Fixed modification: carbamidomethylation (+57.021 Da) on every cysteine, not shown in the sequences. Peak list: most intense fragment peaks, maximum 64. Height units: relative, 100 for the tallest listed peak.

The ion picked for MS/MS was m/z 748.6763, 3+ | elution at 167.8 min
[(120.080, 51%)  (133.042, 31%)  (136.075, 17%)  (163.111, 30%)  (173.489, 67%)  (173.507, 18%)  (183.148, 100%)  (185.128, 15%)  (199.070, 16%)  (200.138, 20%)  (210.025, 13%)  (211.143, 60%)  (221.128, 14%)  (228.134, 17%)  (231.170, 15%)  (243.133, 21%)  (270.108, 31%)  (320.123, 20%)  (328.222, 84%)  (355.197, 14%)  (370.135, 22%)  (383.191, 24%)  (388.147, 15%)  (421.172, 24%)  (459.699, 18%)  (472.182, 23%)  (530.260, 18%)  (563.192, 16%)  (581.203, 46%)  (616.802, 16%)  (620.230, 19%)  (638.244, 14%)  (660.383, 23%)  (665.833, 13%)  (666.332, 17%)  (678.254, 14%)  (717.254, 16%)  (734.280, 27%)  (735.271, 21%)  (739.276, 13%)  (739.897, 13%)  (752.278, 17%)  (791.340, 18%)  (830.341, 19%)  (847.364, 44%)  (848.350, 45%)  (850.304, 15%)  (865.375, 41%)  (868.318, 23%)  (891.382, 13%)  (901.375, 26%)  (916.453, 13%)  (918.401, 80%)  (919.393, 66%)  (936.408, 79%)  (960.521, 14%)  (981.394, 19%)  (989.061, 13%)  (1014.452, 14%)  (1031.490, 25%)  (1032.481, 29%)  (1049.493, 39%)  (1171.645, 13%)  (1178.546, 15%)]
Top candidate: GGTGDSYNLAIESACTFGDPIV
Probability: 0.90
PTMs: only the fixed ones | Molecular formula: C96H146N24O36S | Matched intensity: 65% | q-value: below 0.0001 | Protein match: Cathepsin Z (Ctsz, Q9WUU7) | Protein's organism: Mus musculus | Neutral mass: 2243.007 Da | Order taken from the database: G1-D5, S6-Y7, S13-D19, I21-V22
Identified fragments:
[(120.080, 51%) [imm(F)]  (133.042, 31%) [imm(C(cam))]  (136.075, 17%) [imm(Y)]  (163.111, 30%) [unassigned]  (173.489, 67%) [unassigned]  (173.507, 18%) [unassigned]  (183.148, 100%) [internal PI-CO]  (185.128, 15%) [internal LA]  (199.070, 16%) [unassigned]  (200.138, 20%) [internal NL-CO]  (210.025, 13%) [unassigned]  (211.143, 60%) [internal PI]  (221.128, 14%) [unassigned]  (228.134, 17%) [internal NL]  (231.170, 15%) [y2]  (243.133, 21%) [internal IE]  (270.108, 31%) [internal GDP]  (320.123, 20%) [internal FGD]  (328.222, 84%) [y3]  (355.197, 14%) [unassigned]  (370.135, 22%) [b5-H2O]  (383.191, 24%) [internal GDPI]  (388.147, 15%) [b5]  (421.172, 24%) [internal TFGD]  (459.699, 18%) [unassigned]  (472.182, 23%) [unassigned]  (530.260, 18%) [unassigned]  (563.192, 16%) [unassigned]  (581.203, 46%) [unassigned]  (616.802, 16%) [unassigned]  (620.230, 19%) [b7-H2O]  (638.244, 14%) [b7]  (660.383, 23%) [unassigned]  (665.833, 13%) [unassigned]  (666.332, 17%) [unassigned]  (678.254, 14%) [unassigned]  (717.254, 16%) [unassigned]  (734.280, 27%) [b8-H2O]  (735.271, 21%) [b8-NH3]  (739.276, 13%) [unassigned]  (739.897, 13%) [unassigned]  (752.278, 17%) [b8]  (791.340, 18%) [unassigned]  (830.341, 19%) [unassigned]  (847.364, 44%) [b9-H2O]  (848.350, 45%) [b9-NH3]  (850.304, 15%) [unassigned]  (865.375, 41%) [b9]  (868.318, 23%) [unassigned]  (891.382, 13%) [unassigned]  (901.375, 26%) [unassigned]  (916.453, 13%) [unassigned]  (918.401, 80%) [b10-H2O]  (919.393, 66%) [b10-NH3]  (936.408, 79%) [b10]  (960.521, 14%) [unassigned]  (981.394, 19%) [unassigned]  (989.061, 13%) [unassigned]  (1014.452, 14%) [unassigned]  (1031.490, 25%) [b11-H2O]  (1032.481, 29%) [b11-NH3]  (1049.493, 39%) [b11]  (1171.645, 13%) [unassigned]  (1178.546, 15%) [b12]]

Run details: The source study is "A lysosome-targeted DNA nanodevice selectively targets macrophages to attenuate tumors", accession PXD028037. The sample under study is from Mus musculus. Proteins were cut into peptides with trypsin. Fragmentation was carried out by HCD, with Orbitrap Fusion Lumos as the instrument.